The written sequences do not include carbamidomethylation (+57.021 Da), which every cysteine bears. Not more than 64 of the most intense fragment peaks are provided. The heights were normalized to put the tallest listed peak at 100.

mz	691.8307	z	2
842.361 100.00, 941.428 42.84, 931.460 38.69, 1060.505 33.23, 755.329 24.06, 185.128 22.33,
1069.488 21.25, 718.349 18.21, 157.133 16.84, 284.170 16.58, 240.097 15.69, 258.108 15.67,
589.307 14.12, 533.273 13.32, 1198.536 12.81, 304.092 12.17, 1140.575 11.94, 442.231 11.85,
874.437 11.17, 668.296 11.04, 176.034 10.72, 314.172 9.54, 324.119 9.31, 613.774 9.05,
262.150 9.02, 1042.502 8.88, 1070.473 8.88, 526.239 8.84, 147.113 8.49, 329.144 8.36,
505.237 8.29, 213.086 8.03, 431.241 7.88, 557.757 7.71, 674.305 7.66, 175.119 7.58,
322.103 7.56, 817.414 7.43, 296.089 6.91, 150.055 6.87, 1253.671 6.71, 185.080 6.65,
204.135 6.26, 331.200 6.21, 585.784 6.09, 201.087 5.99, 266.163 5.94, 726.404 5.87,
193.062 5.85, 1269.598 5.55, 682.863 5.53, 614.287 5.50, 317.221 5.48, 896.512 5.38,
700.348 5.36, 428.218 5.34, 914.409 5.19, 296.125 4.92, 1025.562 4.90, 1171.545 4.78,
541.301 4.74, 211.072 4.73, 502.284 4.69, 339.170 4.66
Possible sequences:
#1 LAEQVSSYNESR (confidence 99%)
Formula: C57H91N17O23; Theoretical neutral mass: 1381.6474 Da; Share of listed intensity explained: 47%; From protein: GPALPP motifs-containing protein 1 (Gpalpp1, G3H839); Position in protein: 266-277; Organism: Cricetulus griseus; Precursor neutral mass: 1381.647 Da; Order not fixed by the main ion series: L1-A2, N9-E10
Peak assignments: a2 (157.133) | y1 (175.119) | b2 (185.128) | int(AE) (201.087) | int(EQ-H2O) (240.097) | int(EQ) (258.108) | y2 (262.150) | b3 (314.172) | int(AEQ) (329.144) | b4 (442.231) | y4 (505.237) | y9-H2O++ (526.239) | b5 (541.301) | y5 (668.296) | y6 (755.329) | y7 (842.361) | y8 (941.428) | y9 (1069.488) | y10 (1198.536)

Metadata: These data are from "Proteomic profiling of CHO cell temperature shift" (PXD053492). The sample comes from Cricetulus griseus. Conditions of this sample: strain: CHO-K1 (monoclonal antibody producing); material: cells; medium: SFM-II; treatment: 37 °C (no shift). Proteins were subjected to digestion with trypsin. Spectra were acquired by HCD fragmentation; the instrument was Orbitrap Eclipse.